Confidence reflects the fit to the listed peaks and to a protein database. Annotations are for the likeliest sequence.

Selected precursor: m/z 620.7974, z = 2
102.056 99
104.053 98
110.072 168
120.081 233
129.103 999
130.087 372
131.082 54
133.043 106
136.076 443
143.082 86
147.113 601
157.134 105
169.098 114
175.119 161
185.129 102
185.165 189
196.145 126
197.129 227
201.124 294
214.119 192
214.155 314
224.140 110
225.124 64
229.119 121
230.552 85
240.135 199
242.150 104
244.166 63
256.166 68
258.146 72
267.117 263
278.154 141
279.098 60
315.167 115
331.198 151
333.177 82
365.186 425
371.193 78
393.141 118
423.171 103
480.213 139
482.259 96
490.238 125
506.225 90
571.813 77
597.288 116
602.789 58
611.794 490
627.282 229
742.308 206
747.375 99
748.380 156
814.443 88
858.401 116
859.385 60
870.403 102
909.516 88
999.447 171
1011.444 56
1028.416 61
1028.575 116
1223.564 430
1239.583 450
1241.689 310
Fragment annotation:
  147.113 y(1)
  278.154 y(2)
  365.186 y(3)
  480.213 y(4)
  627.282 y(5)
  742.308 y(6)
  870.403 y(7)
  999.447 y(8)
  242.150 b(2)
  371.193 b(3)
  129.103 y(1)-18
  130.087 y(1)-17
  224.140 b(2)-18
  225.124 b(2)-17
  482.259 b(4)-17
  597.288 b(5)-17
  858.401 b(7)-18
  859.385 b(7)-17
  214.155 a(2)
  611.794 precursor-18^2
  506.225 internal-KDFN[Deamidated]
  102.056 E immonium
  104.053 M immonium
  120.081 F immonium
Shortlist:
* QLEKDFN[Deamidated]SMK (confidence 0.99)
Modified residues: deamidation on N7; Monoisotopic mass: 1239.5805 Da; Intensity explained: 48%; Protein: Large ribosomal subunit protein uL3 (Rpl3, P27659); Residues: 145-154; Order not fixed by the main ion series: Q1-L2

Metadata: Origin (species): Mus musculus. Proteolysis: trypsin. Instrument: Q Exactive HF. Peaks come from MaxQuant's processed lists, in which most multiply charged fragments are given as 1+.